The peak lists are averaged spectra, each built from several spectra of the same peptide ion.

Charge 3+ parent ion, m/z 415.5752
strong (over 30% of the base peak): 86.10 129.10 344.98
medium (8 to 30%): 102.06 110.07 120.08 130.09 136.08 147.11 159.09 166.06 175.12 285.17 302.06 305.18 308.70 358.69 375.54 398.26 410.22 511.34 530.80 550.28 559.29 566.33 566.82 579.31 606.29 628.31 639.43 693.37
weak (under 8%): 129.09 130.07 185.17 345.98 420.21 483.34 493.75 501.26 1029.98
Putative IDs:
  RQLLKWDGTK: very high, 99%
PTMs: none
Chemical formula: C56H93N17O15
Theoretical neutral mass: 1243.7037 Da
Bonds covered: 7 of 9
Protein: Formate dehydrogenase-O major subunit (fdoG, P32176)
Residues: 796-805
Species: Escherichia coli
Residues the ladder does not order: R1-Q2, G8-T9
Labelled peaks:
86.10 imm. L/I
129.10 y1-18
130.09 y1-17
147.11 y1
159.09 imm. W
285.17 b2
305.18 y3
358.69 y6-18^2+
398.26 b3
420.21 y4
483.34 a4
511.34 b4
606.29 y5
639.43 b5

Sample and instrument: Sample: Escherichia coli. Fragmentation type: HCD.